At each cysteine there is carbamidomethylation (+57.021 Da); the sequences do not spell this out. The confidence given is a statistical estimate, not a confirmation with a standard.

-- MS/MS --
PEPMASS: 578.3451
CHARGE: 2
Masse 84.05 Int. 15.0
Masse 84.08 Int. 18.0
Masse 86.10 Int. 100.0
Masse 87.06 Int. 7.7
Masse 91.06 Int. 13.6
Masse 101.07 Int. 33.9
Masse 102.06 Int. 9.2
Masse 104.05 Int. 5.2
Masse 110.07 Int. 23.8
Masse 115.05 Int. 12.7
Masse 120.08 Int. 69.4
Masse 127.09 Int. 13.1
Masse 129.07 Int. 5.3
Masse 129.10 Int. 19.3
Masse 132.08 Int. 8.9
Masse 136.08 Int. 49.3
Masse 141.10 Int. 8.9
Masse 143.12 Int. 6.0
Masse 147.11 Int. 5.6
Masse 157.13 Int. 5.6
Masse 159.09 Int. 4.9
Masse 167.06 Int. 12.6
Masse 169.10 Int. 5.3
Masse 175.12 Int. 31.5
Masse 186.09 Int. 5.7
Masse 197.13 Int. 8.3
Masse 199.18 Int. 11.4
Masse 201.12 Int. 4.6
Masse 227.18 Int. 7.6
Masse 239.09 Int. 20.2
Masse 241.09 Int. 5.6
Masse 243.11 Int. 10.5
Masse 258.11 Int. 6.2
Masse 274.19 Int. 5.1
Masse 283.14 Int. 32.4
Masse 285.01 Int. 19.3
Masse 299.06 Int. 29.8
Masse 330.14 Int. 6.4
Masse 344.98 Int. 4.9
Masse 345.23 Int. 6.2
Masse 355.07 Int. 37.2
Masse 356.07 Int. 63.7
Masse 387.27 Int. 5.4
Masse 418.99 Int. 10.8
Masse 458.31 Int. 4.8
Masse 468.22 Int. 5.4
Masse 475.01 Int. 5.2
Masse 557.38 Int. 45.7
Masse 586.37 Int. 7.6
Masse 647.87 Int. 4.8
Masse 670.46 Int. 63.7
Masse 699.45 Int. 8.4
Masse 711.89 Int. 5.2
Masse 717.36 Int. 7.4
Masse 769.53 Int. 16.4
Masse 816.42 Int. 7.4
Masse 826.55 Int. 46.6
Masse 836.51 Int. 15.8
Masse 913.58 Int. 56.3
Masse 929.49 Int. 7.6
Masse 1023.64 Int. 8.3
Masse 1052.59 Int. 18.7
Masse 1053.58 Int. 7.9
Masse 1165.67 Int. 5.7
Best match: GGQSGVIGLIVR (secure, 99%)
Elemental formula: C50H90N16O15
Precursor mass error: -1.3 ppm
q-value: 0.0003
What each peak is:
imm(Q-NH3) 84.05
imm(L/I) 86.10
a(2) 87.06
imm(Q) 101.07
b(2) 115.05
y(1) 175.12
b(3) 243.11
y(2) 274.19
b(4) 330.14
y(3) 387.27
b(6)-H2O 468.22
y(5) 557.38
y(6) 670.46
y(7) 769.53
y(8) 826.55
y(9) 913.58
y(10)-H2O 1023.64

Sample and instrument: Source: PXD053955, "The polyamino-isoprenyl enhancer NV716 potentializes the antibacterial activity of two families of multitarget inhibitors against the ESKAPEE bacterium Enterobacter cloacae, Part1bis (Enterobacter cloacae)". Organism of origin: Enterobacter cloacae. Sample conditions: strain: ATCC 23355; material: cell lysate; extract: streptavidin enrichment of click-labelled proteins. The peptides result from digestion with trypsin. Note that the instrument was Q Exactive Plus. Note that fragments of known charge are reported as if singly charged.